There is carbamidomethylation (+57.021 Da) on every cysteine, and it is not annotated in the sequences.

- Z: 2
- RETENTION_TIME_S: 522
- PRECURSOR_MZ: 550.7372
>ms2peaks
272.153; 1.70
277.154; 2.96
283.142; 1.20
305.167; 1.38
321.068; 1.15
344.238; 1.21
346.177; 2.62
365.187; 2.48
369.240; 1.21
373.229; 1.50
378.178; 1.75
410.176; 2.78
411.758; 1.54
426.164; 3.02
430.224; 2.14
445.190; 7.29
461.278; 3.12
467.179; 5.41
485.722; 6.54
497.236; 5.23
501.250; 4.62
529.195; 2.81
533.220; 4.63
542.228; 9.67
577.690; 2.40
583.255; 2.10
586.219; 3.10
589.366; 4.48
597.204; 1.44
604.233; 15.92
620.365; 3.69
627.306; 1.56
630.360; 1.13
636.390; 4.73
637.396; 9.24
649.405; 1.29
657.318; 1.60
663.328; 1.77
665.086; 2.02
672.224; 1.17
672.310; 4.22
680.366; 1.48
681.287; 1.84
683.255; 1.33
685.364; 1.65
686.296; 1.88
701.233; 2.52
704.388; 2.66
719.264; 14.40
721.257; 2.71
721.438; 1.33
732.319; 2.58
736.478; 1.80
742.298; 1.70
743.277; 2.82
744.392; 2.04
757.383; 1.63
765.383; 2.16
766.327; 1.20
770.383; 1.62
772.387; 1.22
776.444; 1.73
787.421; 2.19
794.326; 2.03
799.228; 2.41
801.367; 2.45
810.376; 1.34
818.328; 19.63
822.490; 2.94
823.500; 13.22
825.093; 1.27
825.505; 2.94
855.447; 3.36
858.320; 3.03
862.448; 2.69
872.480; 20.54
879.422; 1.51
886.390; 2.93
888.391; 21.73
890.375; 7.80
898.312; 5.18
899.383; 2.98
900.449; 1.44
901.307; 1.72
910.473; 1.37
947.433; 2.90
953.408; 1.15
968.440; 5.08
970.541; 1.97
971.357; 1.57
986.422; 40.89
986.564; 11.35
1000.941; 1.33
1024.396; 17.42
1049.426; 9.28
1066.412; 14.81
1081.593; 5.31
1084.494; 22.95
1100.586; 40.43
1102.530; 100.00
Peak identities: 467.179 -> y3 +CCK | 604.233 -> y4 +H | 719.264 -> y5 +D | 818.328 -> y6 +V | 445.190 -> y7++ +A | 986.422 -> y8 +P | 283.142 -> b3 +NPA | 497.236 -> b5 +VD | 794.326 -> b7 +HC | 365.187 -> b4-NH3 | 542.228 -> parent-NH3++
Proposed peptides:
1) NPAVDHCCK (confidence 99%)
Calculated mass: 1099.4539 Da
Error: +5.4 ppm
Matched intensity: 21%
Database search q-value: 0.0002
Source protein: Afamin (AFM, P43652)
Species: Homo sapiens
Observed mass: 1099.460 Da
Cleavage: one end was not made by the enzyme
Residues the ladder does not order: C8-K9

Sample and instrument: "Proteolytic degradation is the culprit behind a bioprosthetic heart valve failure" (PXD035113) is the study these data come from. Source organism: Homo sapiens. For digestion, trypsin was used. Instrument | maXis.